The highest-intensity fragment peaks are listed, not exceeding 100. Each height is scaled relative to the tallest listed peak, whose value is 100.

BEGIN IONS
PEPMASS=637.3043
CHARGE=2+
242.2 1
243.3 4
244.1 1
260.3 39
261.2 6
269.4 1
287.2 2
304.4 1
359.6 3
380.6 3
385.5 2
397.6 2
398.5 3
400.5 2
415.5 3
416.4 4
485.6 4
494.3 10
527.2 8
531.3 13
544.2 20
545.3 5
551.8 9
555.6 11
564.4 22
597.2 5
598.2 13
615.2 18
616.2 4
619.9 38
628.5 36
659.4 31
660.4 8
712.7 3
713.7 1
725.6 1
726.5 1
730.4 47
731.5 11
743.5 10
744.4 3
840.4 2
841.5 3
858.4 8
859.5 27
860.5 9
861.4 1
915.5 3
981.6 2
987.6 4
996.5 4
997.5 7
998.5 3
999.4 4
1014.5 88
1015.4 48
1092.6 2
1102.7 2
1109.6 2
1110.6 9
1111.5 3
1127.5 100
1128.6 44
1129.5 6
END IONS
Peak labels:
ion	m/z
y2	260.3
y4	416.4
y5	531.3
y6	659.4
y7	730.4
y8	859.5
y9	987.6
y9 2+	494.3
y10	1102.7
y10 2+	551.8
b3	287.2
b5	544.2
b6	615.2
b7	743.5
b8	858.4
b9	915.5
b10	1014.5
b11	1127.5
b11 2+	564.4
y2-H2O	242.2
b5-NH3	527.2
b6-H2O	597.2
b6-NH3	598.2
b8-H2O	840.4
b10-H2O	996.5
b10-NH3	997.5
b11-H2O	1109.6
b11-NH3	1110.6
parent-H2O 2+	628.5
b5 13C	545.3
b6 13C	616.2
y6 13C	660.4
y7 13C	731.5
b7 13C	744.4
y8 13C	860.5
b10-NH3 13C	998.5
b10 13C	1015.4
b11-NH3 13C	1111.5
b11 13C	1128.6
Peptide call: GNDQEAKDGVLQ
Confidence: 99%
Mods: none; Elemental formula: C51H84N16O22; Error: -0.4 ppm; Explained intensity: 86%; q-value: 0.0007; Taxon: Synechocystis sp.; Measured neutral mass: 1272.594 Da; Stretches of unproven order: G1-N2

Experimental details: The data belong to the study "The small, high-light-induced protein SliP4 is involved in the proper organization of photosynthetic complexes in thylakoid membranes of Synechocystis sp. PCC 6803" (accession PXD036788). Sample organism: Synechocystis sp. PCC 6803. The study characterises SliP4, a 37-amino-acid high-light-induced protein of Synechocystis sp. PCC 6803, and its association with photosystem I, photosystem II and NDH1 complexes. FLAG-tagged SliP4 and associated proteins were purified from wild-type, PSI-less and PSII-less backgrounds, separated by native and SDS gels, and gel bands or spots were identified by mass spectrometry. Proteins were digested with trypsin. Analysis was carried out on LTQ Orbitrap Velos. Expect fragment mass errors of up to 0.5 m/z.